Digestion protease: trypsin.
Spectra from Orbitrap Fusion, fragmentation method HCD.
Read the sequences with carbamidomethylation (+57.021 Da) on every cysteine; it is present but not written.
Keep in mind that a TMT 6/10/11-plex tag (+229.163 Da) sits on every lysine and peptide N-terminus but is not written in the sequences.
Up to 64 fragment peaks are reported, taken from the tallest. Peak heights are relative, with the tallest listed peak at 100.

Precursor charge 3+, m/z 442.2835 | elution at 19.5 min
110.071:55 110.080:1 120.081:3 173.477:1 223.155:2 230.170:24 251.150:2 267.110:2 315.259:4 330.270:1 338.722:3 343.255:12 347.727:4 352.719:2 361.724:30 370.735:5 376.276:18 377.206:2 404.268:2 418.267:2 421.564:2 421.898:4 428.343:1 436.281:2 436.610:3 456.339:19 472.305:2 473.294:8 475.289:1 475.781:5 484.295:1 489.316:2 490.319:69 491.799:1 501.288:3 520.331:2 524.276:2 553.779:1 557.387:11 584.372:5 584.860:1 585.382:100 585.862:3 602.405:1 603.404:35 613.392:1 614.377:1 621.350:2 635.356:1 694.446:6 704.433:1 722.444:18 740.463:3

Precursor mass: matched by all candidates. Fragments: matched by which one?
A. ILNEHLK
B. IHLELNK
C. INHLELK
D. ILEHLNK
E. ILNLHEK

Option: D; peptide: ILEHLNK.

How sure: confident
Fragment ions:
* 585.382 = b3
* 490.319 = y2
* 110.071 = immonium H
* 603.404 = y3
* 361.724 = b4^2
* 230.170 = whole tag
* 456.339 = b2
* 722.444 = b4
* 376.276 = y1
* 343.255 = b1
* 557.387 = a3
* 473.294 = y2-NH3
* 694.446 = a4
* 370.735 = y4^2
* 315.259 = a1
* 740.463 = y4
* 436.610 = prec-NH3^3
* 223.155 = internal HL-CO
* 418.267 = b5^2
* 251.150 = internal HL
* 352.719 = b4-H2O^2
* 267.110 = internal EH
* 472.305 = y2-H2O
* 436.281 = prec-H2O^3
* 475.289 = b6^2
* 428.343 = a2
* 491.799 = y6^2
* 704.433 = b4-H2O